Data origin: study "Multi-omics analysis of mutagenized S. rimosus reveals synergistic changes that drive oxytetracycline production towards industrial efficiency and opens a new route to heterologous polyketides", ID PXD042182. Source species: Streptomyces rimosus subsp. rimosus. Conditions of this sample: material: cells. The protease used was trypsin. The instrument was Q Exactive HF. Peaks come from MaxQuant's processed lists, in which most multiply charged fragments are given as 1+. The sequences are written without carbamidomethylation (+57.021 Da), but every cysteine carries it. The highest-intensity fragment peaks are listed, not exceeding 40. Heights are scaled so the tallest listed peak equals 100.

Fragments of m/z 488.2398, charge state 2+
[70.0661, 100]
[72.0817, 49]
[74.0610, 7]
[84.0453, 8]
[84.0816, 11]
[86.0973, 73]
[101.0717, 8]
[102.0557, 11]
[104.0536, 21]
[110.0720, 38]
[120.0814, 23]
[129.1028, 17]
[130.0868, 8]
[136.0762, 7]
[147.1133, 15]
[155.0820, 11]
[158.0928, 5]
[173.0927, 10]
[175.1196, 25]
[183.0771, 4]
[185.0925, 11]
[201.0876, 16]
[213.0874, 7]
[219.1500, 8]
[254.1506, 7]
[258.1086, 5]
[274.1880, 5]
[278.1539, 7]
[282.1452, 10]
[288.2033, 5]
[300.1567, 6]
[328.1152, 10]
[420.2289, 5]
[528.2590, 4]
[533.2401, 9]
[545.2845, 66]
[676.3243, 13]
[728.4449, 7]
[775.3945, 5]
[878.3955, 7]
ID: EAVMPWSR, probability 0.99
Modified residues: none
Chemical formula: C43H66N12O12S
Calculated mass: 974.4644 Da
Intensity explained: 53%
Cleavages seen: 4 of 7
Neutral mass: 974.465 Da
Stretches of unproven order: E1-A2, P5-S7
Fragment assignments:
ion	m/z
immonium P	70.0661
immonium V	72.0817
immonium E-H2O	84.0453
a1	102.0557
immonium M	104.0536
y1-NH3	158.0928
a2	173.0927
y1	175.1196
b2-H2O	183.0771
b2	201.0876
b3-H2O	282.1452
b3	300.1567
y4	545.2845
y5	676.3243
y6	775.3945